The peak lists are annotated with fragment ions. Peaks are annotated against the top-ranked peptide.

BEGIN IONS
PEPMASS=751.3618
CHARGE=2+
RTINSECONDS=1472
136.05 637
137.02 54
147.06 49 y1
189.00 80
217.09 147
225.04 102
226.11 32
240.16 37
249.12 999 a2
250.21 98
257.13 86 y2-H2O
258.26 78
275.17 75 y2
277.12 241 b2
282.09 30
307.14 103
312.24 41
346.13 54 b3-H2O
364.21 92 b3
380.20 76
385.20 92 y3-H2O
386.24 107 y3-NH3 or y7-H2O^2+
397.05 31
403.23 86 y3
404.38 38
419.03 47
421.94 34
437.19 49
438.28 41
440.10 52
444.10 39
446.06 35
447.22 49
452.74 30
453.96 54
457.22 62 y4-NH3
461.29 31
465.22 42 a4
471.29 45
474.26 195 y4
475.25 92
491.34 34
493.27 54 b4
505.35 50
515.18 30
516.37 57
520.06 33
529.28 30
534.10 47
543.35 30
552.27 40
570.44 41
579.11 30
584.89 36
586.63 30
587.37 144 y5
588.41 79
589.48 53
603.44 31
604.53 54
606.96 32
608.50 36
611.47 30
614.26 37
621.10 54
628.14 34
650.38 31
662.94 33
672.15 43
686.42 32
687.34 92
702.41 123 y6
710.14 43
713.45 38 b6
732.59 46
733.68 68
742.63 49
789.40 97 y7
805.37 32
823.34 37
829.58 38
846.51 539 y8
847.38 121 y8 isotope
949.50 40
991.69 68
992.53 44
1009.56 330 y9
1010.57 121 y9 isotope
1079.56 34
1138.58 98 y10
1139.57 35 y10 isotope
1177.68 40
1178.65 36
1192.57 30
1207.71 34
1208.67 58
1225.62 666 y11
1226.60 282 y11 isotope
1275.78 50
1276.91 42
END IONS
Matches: {"YISEYGSDLAQQK": "99%"}
Modifications: none
Chemical formula: C66H100N16O24
Mass error: -0.4 ppm
Explained intensity: 54%
Organism: Ruminiclostridium cellulolyticum
Precursor neutral mass: 1500.709 Da
Stretches of unproven order: Y1-I2

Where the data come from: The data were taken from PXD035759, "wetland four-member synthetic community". Sample details: organism: Ruminiclostridium cellulolyticum + Desulfovibrio vulgaris + Methanospirillum hungatei + Methanosaeta concilii; strain: H10 + Hildenborough + JF-1 + GP6; material: cells (quad-culture cell pellet); medium: modified VM medium with 10 g/L cellulose. Enzyme: trypsin. The instrument in this experiment was LTQ Orbitrap Elite; ions were fragmented by HCD. The fragment scans are low resolution (about ±0.5 m/z).